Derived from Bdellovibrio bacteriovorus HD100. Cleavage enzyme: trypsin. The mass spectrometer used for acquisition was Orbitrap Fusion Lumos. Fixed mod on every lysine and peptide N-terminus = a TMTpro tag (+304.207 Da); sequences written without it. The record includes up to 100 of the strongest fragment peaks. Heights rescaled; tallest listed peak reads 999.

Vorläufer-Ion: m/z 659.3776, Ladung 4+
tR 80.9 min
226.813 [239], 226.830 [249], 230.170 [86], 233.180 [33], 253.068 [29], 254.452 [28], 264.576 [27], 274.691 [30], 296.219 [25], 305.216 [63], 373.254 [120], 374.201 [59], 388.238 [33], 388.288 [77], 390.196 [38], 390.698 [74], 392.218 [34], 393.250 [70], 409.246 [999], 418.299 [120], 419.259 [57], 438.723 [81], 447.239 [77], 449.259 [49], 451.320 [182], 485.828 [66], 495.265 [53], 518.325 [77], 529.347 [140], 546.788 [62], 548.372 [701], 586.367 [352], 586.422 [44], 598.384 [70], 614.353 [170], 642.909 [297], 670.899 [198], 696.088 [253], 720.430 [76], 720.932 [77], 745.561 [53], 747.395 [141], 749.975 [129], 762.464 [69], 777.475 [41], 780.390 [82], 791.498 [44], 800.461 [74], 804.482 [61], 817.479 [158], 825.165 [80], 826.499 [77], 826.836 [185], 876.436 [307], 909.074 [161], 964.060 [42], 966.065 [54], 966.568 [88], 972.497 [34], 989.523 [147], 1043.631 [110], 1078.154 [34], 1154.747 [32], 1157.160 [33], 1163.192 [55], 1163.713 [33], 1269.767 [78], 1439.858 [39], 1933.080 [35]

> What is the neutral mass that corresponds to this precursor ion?
The expression (m/z − 1.00728) × 4 evaluates to 2633.481 Da.

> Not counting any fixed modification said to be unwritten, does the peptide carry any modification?
Yes. Mods: oxidation on M7.

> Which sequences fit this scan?
NVNDELM[Oxidation]TLLNSSKK
Probability correct: 99%

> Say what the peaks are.
- 305.216: cleaved tag
- 419.259: b(1)
- 451.320: y(1)
- 485.828: y(3)²⁺
- 518.325: b(2)
- 529.347: y(4)²⁺
- 586.367: y(5)²⁺
- 614.353: b(3)-H2O
- 642.909: y(6)²⁺
- 747.395: b(4)
- 749.975: y(8)²⁺
- 876.436: b(5)
- 972.497: b(6)-NH3
- 989.523: b(6)

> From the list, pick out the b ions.
b1, b2, b4, b5 and b6.